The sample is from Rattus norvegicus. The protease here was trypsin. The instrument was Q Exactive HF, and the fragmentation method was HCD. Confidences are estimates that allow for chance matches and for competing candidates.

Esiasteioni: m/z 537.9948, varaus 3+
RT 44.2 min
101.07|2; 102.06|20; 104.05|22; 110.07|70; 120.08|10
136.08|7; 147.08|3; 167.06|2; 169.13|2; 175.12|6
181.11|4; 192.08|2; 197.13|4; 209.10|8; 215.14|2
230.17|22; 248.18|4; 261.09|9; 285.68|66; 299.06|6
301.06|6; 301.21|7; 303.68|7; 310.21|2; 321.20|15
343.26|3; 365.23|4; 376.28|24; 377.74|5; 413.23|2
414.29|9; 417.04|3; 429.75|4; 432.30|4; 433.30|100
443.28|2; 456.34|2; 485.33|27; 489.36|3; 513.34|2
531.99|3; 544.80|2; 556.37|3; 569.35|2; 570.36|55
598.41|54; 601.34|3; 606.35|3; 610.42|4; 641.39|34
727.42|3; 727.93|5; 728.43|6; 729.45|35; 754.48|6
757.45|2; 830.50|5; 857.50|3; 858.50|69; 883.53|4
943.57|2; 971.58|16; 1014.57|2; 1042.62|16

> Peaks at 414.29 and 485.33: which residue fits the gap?
It works out to 71.04, which fits alanine (A) (residue mass 71.04).

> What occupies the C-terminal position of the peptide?
Lysine, symbol K.

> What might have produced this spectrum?
(+229.16)-AIAIMEIAHGK(+229.16)
Chance of being right: 0.99
Competing matches: none

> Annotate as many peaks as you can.
- immonium E, 102.06
- immonium M, 104.05
- immonium H, 110.07
- internal AH-CO, 181.11
- internal AH, 209.10
- cleaved tag, 230.17
- internal ME, 261.09
- y3^2+, 285.68
- b1, 301.21
- y4^2+, 321.20
- y1, 376.28
- y5^2+, 377.74
- b2, 414.29
- y2, 433.30
- b3, 485.33
- precursor-H2O^3+, 531.99
- y3, 570.36
- b4, 598.41
- y4, 641.39
- b5, 729.45
- y5, 754.48
- a6, 830.50
- b6, 858.50
- y6, 883.53
- b7, 971.58
- y7, 1014.57
- b8, 1042.62

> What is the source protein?
N-lysine methyltransferase SMYD2 (Smyd2, Q7M6Z3), residues 408 to 418.

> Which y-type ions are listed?
y1, y2, y3, y4, y5, y6 and y7.

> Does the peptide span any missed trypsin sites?
There are none.

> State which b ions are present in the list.
b1, b2, b3, b4, b5, b6, b7 and b8.